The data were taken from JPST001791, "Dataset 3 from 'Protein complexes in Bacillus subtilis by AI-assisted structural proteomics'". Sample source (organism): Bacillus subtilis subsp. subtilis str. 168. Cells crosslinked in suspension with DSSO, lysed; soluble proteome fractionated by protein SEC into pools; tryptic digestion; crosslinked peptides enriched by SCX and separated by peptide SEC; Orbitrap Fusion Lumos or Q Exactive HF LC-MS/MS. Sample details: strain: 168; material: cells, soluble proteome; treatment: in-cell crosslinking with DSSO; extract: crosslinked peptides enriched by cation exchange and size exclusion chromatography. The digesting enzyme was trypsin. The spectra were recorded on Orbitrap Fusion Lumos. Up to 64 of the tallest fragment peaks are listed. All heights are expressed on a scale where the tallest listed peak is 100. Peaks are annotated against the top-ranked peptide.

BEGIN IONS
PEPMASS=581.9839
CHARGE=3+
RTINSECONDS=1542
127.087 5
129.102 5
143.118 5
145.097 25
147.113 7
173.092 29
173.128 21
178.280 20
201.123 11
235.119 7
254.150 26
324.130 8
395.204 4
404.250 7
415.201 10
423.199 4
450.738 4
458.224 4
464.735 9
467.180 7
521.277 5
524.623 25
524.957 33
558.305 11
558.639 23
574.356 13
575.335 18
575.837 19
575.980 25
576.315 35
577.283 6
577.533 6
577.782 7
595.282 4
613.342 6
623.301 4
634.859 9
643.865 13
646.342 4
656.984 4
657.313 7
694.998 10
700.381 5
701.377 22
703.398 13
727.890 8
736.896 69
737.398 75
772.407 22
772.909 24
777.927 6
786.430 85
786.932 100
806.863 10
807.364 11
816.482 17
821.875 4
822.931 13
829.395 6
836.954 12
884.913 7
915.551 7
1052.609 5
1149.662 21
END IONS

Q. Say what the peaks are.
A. 147.113 -> y1 +K | 404.250 -> y4 +GSL | 574.356 -> y6 +GI | 703.398 -> y7 +E | 816.482 -> y8 +L | 915.551 -> y9 +V | 1052.609 -> y10 +H | 1149.662 -> y11 +P | 575.335 -> y11^2 | 643.865 -> y12^2 +H | 701.377 -> y13^2 +D | 736.896 -> y14^2 +A | 786.430 -> y15^2 +V | 524.623 -> y15^3 | 836.954 -> y16^2 +T | 558.305 -> y16^3 | 173.092 -> b2 +AT | 458.224 -> b5 +VAD | 595.282 -> b6 +H | 829.395 -> b8 +PH | 415.201 -> b8^2 | 464.735 -> b9^2 +V | 521.277 -> b10^2 +L | 129.102 -> y1-H2O | 634.859 -> y12-H2O^2 | 727.890 -> y14-H2O^2 | 254.150 -> b3-H2O | 145.097 -> a2 | 575.980 -> precursor-H2O^3 | 576.315 -> precursor-NH3^3 | 173.128 -> int TV-CO | 201.123 -> int TV | 235.119 -> int HP | 324.130 -> int ADH | 423.199 -> int VADH | 524.957 -> y15^3 isotope | 558.639 -> y16^3 isotope | 575.837 -> y11^2 isotope | 737.398 -> y14^2 isotope | 786.932 -> y15^2 isotope

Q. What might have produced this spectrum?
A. ATVADHPHVLEGIGSLK
Match probability: 99%